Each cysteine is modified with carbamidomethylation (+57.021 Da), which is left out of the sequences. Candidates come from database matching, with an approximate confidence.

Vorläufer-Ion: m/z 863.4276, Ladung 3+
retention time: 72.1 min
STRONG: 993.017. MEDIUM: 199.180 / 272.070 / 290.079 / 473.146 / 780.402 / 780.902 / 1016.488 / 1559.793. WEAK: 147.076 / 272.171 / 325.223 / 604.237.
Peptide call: ECSNIPLSQPQQGEAMLASFKPR (60%)
Observed mass: 2587.261 Da
Annotation: {"272.070": "b2-H2O+", "272.171": "y2+", "290.079": "b2+", "473.146": "b4-H2O+", "604.237": "b5+", "780.402": "y14++", "780.902": "y14++ iso1", "993.017": "y18++", "1559.793": "y14+"}

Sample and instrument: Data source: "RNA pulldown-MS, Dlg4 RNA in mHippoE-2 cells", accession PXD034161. The sample analysed here came from Mus musculus. Sample conditions: strain: mHippoE-2; material: hippocampal cell line lysate; extract: RNA pulldown, streptavidin-agarose, biotin elution. The proteins were cleaved with trypsin. Acquired on Q Exactive HF.